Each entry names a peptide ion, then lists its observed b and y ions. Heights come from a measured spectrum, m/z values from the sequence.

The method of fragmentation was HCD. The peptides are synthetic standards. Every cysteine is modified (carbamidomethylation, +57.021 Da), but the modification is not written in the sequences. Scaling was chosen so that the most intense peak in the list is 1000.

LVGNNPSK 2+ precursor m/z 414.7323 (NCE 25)
[147.1128, 24] (y1)
[213.1598, 205] (b2)
[270.1812, 5] (b3)
[331.1976, 63] (y3)
[358.1903, 32] (y7++)
[445.2405, 9] (y4)
[559.2834, 27] (y5)
[616.3049, 1000] (y6)
[715.3734, 227] (y7)

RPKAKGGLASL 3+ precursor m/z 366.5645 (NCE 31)
[132.1019, 1000] (y1)
[219.1339, 519] (y2)
[254.1611, 135] (b2)
[291.1977, 125] (b5++)
[319.7085, 55] (b6++)
[323.2001, 32] (y7++)
[348.2192, 98] (b7++)
[382.2561, 257] (b3)
[404.7612, 473] (b8++)
[440.2798, 472] (b9++)
[453.2932, 123] (b4)
[483.7958, 200] (b10++)
[581.3882, 190] (b5)
[638.4097, 65] (b6)
[695.4311, 170] (b7)
[808.5152, 99] (b8)

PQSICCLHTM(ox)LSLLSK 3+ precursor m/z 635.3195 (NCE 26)
[147.1128, 141] (y1)
[226.1186, 374] (b2)
[234.1448, 171] (y2)
[313.1506, 73] (b3)
[347.2289, 24] (y3)
[659.8465, 84] (y11++)
[722.8227, 31] (b12++)
[739.8618, 255] (y12++)
[779.3647, 93] (b13++)
[796.4039, 116] (y13++)
[839.9199, 1000] (y14++)
[879.4228, 35] (b15++)
[903.9492, 200] (y15++)
[908.5121, 94] (y8)
[1045.5710, 28] (y9)

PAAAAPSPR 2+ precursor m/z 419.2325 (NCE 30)
[169.0972, 562] (b2)
[175.1190, 51] (y1)
[228.6319, 30] (y4++)
[240.1343, 411] (b3)
[272.1717, 28] (y2)
[311.1714, 217] (b4)
[359.2037, 7] (y3)
[382.2085, 69] (b5)
[456.2565, 553] (y4)
[527.2936, 332] (y5)
[598.3307, 427] (y6)
[669.3679, 1000] (y7)
[740.4050, 731] (y8)

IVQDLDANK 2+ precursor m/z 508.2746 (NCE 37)
[147.1128, 358] (y1)
[213.1598, 677] (b2)
[261.1557, 960] (y2)
[332.1928, 956] (y3)
[447.2198, 842] (y4)
[560.3038, 737] (y5)
[675.3308, 1000] (y6)
[803.3893, 765] (y7)
[902.4578, 489] (y8)

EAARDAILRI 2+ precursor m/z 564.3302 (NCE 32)
[132.1019, 89] (y1)
[201.0870, 124] (b2)
[288.2030, 139] (y2)
[401.2871, 135] (y3)
[428.2252, 101] (b4)
[428.7718, 47] (y7++)
[464.2903, 56] (y8++)
[498.7829, 1000] (b9++)
[499.8089, 668] (y9++)
[514.3712, 121] (y4)
[543.2521, 430] (b5)
[585.4083, 495] (y5)
[614.2892, 116] (b6)
[700.4352, 340] (y6)
[727.3734, 439] (b7)
[840.4574, 366] (b8)

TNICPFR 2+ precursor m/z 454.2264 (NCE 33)
[175.1190, 227] (y1)
[216.0979, 750] (b2)
[290.1390, 30] (y4++)
[322.1874, 46] (y2)
[329.1819, 210] (b3)
[346.6811, 12] (y5++)
[403.7025, 2] (y6++)
[419.2401, 1000] (y3)
[489.2126, 2] (b4)
[579.2708, 854] (y4)
[692.3549, 668] (y5)
[806.3978, 91] (y6)

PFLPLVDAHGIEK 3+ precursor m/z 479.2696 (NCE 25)
[147.1128, 65] (y1)
[245.1284, 447] (b2)
[276.1554, 22] (y2)
[292.1635, 52] (y5++)
[327.6821, 162] (y6++)
[358.2125, 241] (b3)
[385.1956, 48] (y7++)
[389.2395, 7] (y3)
[434.7298, 36] (y8++)
[446.2609, 73] (y4)
[455.2653, 46] (b4)
[491.2718, 57] (y9++)
[495.7740, 18] (b9++)
[524.2847, 11] (b10++)
[539.7982, 1000] (y10++)
[568.3494, 118] (b5)
[580.8268, 13] (b11++)
[583.3198, 69] (y5)
[596.3402, 380] (y11++)
[645.3481, 38] (b12++)
[654.3569, 60] (y6)
[667.4178, 18] (b6)
[669.8745, 100] (y12++)
[769.3839, 171] (y7)
[782.4447, 42] (b7)
[868.4523, 104] (y8)
[981.5364, 36] (y9)
[1078.5891, 39] (y10)